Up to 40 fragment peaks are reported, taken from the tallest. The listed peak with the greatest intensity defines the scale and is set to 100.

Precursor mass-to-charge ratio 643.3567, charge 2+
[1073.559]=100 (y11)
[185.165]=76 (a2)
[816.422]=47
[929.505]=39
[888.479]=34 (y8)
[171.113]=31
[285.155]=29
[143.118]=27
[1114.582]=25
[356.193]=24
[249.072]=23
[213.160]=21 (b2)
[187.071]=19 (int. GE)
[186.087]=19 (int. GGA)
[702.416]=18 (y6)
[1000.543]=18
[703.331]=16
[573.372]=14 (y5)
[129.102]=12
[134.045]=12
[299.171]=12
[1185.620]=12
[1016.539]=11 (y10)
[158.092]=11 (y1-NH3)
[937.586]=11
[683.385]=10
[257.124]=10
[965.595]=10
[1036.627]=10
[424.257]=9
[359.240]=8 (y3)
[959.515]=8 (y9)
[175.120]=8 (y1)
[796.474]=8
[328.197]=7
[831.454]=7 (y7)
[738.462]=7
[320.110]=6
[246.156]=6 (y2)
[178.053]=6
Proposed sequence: LVGGAGEETIIAR
Assignment confidence: firm
Modifications: none
Formula: C55H96N16O19
Error: -3.8 ppm
Matched intensity: 46%
Bonds covered: 10 of 12
Source protein: Flotillin-like protein FloA (floA, Q99TS3)
Location: 161-173
Protein's organism: Staphylococcus aureus
Neutral mass: 1284.699 Da
Further peaks fit a co-eluting peptide: VANAIIRGGIADD, 2+, precursor 642.85. Ions: 134.045: y1; 171.113: b2; 249.072: y2; 285.155: b3; 320.110: y3; 356.193: b4; 738.462: b7; 816.422: y8; 929.505: y9; 965.595: b10; 1000.543: y10; 1036.627: b11; 1114.582: y11; 1185.620: y12

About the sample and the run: The sample originates from Staphylococcus aureus. The sample was digested using trypsin.